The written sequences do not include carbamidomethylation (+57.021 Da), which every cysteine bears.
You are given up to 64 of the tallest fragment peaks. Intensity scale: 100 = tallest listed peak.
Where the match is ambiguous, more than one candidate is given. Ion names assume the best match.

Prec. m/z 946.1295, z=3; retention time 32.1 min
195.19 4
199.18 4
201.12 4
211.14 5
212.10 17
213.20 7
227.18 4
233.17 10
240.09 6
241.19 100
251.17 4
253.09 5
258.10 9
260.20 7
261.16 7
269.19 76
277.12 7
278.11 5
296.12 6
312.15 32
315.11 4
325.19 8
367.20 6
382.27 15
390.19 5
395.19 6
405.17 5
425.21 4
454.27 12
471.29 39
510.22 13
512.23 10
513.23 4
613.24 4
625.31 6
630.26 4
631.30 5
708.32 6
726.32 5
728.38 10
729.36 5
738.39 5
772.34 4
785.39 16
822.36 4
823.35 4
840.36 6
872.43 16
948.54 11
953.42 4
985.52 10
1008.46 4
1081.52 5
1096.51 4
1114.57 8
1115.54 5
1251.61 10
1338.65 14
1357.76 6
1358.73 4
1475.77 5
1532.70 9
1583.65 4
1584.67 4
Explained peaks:
- 260.20: y2 +LK
- 471.29: y4 +PN
- 728.38: y6 +PC
- 785.39: y7 +G
- 872.43: y8 +S
- 985.52: y9 +L
- 1114.57: y10 +E
- 1251.61: y11 +H
- 1338.65: y12 +S
- 269.19: b2 +(+42.01)-II
- 382.27: b3 +I
- 454.27: y4-NH3
- 729.36: y13-H2O++
- 251.17: b2-H2O
- 241.19: a2
- 199.18: internal II-CO
- 201.12: internal LS
- 212.10: internal PN
- 227.18: internal II
- 233.17: internal IF-CO
- 261.16: internal IF
- 277.12: internal FE
- 315.11: internal GPC
- 325.19: internal PNL
Proposed peptide: (+42.01)-IIIFEQENFQGHSHELSGPCPNLK - 40%
Neutral mass: 2835.367 Da

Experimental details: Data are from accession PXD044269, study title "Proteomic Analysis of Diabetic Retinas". The sample was sourced from Mus musculus. Recorded for this sample: strain: C57BL/6J; material: retina; extract: global proteome (no glycan enrichment). The peptides come from proteins digested with trypsin. The instrument was LTQ Orbitrap Velos, and the fragmentation method was HCD.